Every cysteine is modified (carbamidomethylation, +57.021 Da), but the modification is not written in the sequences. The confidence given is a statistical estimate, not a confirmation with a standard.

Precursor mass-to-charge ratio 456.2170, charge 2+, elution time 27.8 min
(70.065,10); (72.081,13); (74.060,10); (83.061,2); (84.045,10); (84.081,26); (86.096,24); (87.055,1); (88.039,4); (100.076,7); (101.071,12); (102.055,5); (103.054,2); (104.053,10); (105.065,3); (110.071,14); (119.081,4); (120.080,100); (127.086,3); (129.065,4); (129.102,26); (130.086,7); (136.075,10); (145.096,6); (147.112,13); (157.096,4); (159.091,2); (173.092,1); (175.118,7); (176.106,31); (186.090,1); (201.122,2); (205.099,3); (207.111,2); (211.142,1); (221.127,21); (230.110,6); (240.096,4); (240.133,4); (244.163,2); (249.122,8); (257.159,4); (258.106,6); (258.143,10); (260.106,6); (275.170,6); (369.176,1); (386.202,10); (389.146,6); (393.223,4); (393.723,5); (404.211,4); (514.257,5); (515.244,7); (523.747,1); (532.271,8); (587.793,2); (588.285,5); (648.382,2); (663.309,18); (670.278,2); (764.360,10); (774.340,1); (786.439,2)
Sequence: FTMQEQK, probability 99%
Modifications: none
Elemental formula: C39H62N10O13S
Explained intensity: 65%
Backbone bonds with an ion: 6 of 6
Source protein: ABCD3 (MEDL_44810, A0A8S3TEX9)
Residues the ladder does not order: none
Fragment annotation:
147.11 → y1
275.17 → y2
404.21 → y3
532.27 → y4
663.31 → y5
764.36 → y6
249.12 → b2
129.10 → y1-H2O
130.09 → y1-NH3
257.16 → y2-H2O
258.14 → y2-NH3
386.20 → y3-H2O
514.26 → y4-H2O
515.24 → y4-NH3
221.13 → a2
230.11 → int QE-CO
240.10 → int QE-H2O
258.11 → int QE
260.11 → int MQ
389.15 → int MQE
74.06 → imm T
84.05 → imm E-H2O
84.08 → imm K-NH3
101.07 → imm Q
102.06 → imm E
104.05 → imm M
120.08 → imm F

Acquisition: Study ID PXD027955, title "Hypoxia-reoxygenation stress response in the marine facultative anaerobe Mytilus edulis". The material is from Mytilus edulis. Recorded for this sample: material: digestive gland mitochondria; extract: phosphoprotein enrichment; treatment: normoxic control. The proteins were cleaved with trypsin. The measurements were made on Q Exactive.